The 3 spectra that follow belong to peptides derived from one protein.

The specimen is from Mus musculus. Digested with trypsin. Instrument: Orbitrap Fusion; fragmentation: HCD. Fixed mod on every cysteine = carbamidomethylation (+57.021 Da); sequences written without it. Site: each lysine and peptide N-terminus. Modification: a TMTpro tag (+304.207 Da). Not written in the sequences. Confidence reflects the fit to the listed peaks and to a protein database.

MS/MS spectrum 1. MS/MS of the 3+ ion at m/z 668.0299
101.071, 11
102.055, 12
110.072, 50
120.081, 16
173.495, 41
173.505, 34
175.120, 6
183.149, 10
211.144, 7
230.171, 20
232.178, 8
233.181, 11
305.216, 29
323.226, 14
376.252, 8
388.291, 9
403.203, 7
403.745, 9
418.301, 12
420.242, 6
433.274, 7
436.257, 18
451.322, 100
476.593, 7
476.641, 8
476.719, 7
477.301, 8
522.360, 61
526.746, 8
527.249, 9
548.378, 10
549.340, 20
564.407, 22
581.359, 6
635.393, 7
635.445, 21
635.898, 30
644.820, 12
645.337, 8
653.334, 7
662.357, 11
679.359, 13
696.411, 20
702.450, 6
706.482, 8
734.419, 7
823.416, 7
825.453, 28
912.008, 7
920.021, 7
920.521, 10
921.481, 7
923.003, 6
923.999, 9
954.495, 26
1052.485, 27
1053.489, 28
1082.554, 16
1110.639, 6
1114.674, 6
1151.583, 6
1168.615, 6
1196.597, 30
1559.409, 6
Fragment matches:
| m/z | ion |
|---|---|
| 451.322 | y1 |
| 522.360 | y2 |
| 403.745 | y4^2 |
| 920.521 | y5 |
| 436.257 | b1 |
| 549.340 | b2 |
| 696.411 | b3 |
| 825.453 | b4 |
| 954.495 | b5 |
| 1082.554 | b6 |
| 1196.597 | b7 |
| 662.357 | prec-NH3^3 |
| 101.071 | imm. Q |
| 102.055 | imm. E |
| 110.072 | imm. H |
| 120.081 | imm. F |
| 305.216 | cleaved tag |
Best candidate: MLFEEQNHFAK
Chance of being right: 0.99
Competing matches: nothing close

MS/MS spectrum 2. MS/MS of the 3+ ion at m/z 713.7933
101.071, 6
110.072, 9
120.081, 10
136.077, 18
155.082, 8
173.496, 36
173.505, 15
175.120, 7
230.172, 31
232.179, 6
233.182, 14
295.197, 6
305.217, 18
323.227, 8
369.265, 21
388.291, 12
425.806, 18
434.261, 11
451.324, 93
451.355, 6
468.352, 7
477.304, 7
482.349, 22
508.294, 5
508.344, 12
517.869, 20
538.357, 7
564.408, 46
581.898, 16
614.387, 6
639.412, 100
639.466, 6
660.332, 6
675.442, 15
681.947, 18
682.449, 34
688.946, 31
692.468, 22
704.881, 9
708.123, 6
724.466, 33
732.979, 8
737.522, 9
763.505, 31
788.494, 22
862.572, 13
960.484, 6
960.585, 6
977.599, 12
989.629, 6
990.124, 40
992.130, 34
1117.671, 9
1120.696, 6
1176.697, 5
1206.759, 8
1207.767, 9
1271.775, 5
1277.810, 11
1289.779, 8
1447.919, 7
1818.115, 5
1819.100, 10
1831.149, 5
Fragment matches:
| m/z | ion |
|---|---|
| 451.324 | y1 |
| 564.408 | y2 |
| 692.468 | y3 |
| 763.505 | y4 |
| 862.572 | y5 |
| 977.599 | y6 |
| 1176.697 | y8 |
| 1289.779 | y9 |
| 737.522 | b1 |
| 369.265 | b1^2 |
| 425.806 | b2^2 |
| 482.349 | b3^2 |
| 517.869 | b4^2 |
| 581.898 | b5^2 |
| 1277.810 | b6 |
| 639.412 | b6^2 |
| 688.946 | b7^2 |
| 1447.919 | b8 |
| 724.466 | b8^2 |
| 788.494 | b9^2 |
| 675.442 | y3-NH3 |
| 1271.775 | y9-H2O |
| 708.123 | prec-NH3^3 |
| 101.071 | imm. Q |
| 305.217 | cleaved tag |
Best candidate: KILAQDVAQLK
Chance of being right: 0.99
Competing matches: nothing close

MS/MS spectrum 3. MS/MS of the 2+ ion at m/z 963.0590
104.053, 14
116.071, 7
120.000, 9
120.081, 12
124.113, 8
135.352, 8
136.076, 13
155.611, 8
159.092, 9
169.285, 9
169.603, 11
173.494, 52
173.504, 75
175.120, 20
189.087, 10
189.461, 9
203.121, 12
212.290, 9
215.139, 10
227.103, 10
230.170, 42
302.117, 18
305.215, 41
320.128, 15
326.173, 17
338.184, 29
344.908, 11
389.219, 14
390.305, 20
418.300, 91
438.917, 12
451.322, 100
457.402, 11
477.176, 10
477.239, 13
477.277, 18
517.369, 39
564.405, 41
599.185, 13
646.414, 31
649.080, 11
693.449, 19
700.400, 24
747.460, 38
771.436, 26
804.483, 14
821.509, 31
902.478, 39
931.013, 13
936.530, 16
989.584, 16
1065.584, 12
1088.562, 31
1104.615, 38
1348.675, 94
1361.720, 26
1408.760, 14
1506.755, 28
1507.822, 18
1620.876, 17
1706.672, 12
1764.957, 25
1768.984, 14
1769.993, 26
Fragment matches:
| m/z | ion |
|---|---|
| 451.322 | y1 |
| 564.405 | y2 |
| 693.449 | y3 |
| 821.509 | y4 |
| 936.530 | y5 |
| 1065.584 | y6 |
| 1408.760 | y9 |
| 1507.822 | y10 |
| 418.300 | b1 |
| 517.369 | b2 |
| 646.414 | b3 |
| 747.460 | b4 |
| 989.584 | b6 |
| 1104.615 | b7 |
| 1361.720 | b9 |
| 804.483 | y4-NH3 |
| 390.305 | a1 |
| 305.215 | cleaved tag |
Best candidate: LVETLEDQELK
Chance of being right: 0.99
Competing matches: nothing close

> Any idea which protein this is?
Chromosome-associated kinesin KIF4 (Kif4, P33174).

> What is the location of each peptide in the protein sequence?
LVETLEDQELK (451-461), KILAQDVAQLK (773-783), MLFEEQNHFAK (902-912).

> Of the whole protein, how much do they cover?
33/1231 residues (3%).